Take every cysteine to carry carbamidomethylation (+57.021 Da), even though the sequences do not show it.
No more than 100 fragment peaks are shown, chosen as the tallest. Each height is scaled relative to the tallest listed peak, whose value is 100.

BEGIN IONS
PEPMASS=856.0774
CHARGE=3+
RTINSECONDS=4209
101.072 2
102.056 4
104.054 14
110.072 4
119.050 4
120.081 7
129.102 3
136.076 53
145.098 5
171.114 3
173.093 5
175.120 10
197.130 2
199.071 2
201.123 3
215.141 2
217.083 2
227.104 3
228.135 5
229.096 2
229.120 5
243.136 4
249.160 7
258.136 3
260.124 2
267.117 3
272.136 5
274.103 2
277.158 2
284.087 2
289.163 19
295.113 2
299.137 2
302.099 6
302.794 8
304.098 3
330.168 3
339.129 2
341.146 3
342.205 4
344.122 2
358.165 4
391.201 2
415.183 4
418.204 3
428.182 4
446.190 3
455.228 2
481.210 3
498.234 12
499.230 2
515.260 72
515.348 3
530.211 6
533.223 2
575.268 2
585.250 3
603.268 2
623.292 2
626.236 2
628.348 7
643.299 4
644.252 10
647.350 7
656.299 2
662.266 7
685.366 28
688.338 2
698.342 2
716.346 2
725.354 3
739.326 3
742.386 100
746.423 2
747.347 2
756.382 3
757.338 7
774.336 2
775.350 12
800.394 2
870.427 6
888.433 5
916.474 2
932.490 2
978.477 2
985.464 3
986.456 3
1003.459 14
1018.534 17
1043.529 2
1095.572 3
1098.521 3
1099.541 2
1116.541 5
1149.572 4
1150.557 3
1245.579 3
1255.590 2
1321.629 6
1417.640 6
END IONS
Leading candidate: TASGESEILDLEGDMYLGGLPENR (99%)
PTMs: none
Calculated mass: 2565.1905 Da
Precursor error: +7.8 ppm
Bond coverage: 19 of 23
Observed mass: 2565.210 Da
Order taken from the database: T1-A2, G4-E5, G13-D14, Y16-L17
Assigned peaks: y7 at 742.386, y4 at 515.260, immonium Y at 136.076, y6 at 685.366, y2 at 289.163, y9 at 1018.534, b10 at 1003.459, immonium M at 104.054, b8 at 775.350, y4-NH3 at 498.234, y1 at 175.120, b7-H2O at 644.252, y5 at 628.348, b7 at 662.266, b8-H2O at 757.338, int YL-CO at 249.160, b9-H2O at 870.427, y12 at 1321.629, int EGD at 302.099, b14 at 1417.640, a2 at 145.098, b9 at 888.433, b2 at 173.093, int LGG at 228.135, y2-NH3 at 272.136, int LD at 229.120, b11 at 1116.541, immonium E at 102.056, int DLE at 358.165, int DLEG at 415.183, b5-H2O at 428.182, int EI at 243.136, int ILD at 342.205, y10 at 1149.572, int PE at 227.104, y4²⁺ at 258.136, int SEI at 330.168, y7-NH3 at 725.354, int MY-CO at 267.117, b12 at 1245.579, int LG at 171.114, int PEN at 341.146, y3 at 418.204, int LD-CO at 201.123, b5 at 446.190, int GDM at 304.098, int EGD-H2O at 284.087, int EI-CO at 215.141, int SGE at 274.103, int YLGG at 391.201, int MY at 295.113, int ES at 217.083, b6 at 533.223, int YL at 277.158, int ES-H2O at 199.071, b3 at 260.124, b4-H2O at 299.137

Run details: Species in the dataset: Mus musculus and Rattus norvegicus. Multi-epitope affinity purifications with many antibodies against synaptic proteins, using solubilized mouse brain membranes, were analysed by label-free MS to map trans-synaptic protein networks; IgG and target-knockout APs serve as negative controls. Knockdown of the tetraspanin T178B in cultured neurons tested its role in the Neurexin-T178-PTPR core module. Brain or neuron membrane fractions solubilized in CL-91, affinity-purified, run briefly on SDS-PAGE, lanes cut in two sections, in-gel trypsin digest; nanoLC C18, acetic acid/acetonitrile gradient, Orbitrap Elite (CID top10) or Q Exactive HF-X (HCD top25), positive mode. Digestion protease: trypsin. MS2 fragmentation method: HCD.